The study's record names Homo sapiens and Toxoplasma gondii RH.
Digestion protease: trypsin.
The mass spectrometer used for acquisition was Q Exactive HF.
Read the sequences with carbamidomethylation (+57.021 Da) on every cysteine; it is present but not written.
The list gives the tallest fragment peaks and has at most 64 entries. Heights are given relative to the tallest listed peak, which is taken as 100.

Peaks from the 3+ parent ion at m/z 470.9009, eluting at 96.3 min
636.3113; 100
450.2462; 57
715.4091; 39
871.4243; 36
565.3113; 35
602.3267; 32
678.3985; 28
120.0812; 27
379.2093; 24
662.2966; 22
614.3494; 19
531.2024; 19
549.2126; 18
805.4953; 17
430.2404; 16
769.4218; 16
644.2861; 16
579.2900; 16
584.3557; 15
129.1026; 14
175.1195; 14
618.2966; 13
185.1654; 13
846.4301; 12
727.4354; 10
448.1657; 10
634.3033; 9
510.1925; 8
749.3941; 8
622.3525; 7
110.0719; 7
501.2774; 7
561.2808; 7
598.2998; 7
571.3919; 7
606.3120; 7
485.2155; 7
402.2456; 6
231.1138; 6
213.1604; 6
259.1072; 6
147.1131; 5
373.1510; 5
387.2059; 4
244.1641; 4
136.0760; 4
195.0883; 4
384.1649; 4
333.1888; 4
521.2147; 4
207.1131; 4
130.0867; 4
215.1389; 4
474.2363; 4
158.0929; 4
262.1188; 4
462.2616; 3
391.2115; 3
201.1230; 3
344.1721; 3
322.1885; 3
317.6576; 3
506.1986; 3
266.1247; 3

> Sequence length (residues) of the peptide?
Residue count: 12.

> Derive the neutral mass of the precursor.
Applying (m/z − 1.00728) × 3 yields 1409.681 Da.

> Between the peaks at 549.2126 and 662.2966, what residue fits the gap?
A residue mass of 113.0841, that of leucine or isoleucine (L/I), matches the observed gap of 113.0840.

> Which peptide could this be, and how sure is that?
M(ox)YHTLLGEAGFR (prob. 99%)

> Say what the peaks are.
175.1195 is y(1), 322.1885 is y(2), 379.2093 is y(3), 450.2462 is y(4), 579.2900 is y(5), 636.3113 is y(6), 749.3941 is y(7), 448.1657 is b(3), 549.2126 is b(4), 662.2966 is b(5), 158.0929 is y(1)-NH3, 561.2808 is y(5)-H2O, 618.2966 is y(6)-H2O, 384.1649 is b(3)-CH4SO, 485.2155 is b(4)-CH4SO, 531.2024 is b(4)-H2O, 598.2998 is b(5)-CH4SO, 644.2861 is b(5)-H2O, 521.2147 is a(4), 634.3033 is a(5), 215.1389 is internal-TL, 110.0719 is immonium H, 120.0812 is immonium F, 136.0760 is immonium Y

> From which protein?
Aminopeptidase N (TGVEG_224350, B9Q7I4, Toxoplasma gondii), residues 928 to 939; the same sequence is also encoded elsewhere (other genes: 1).

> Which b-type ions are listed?
b3, b4 and b5.

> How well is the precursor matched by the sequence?
Since the calculated m/z is 470.8993, the error works out to +3.3 ppm.

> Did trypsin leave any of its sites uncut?
Count: 0.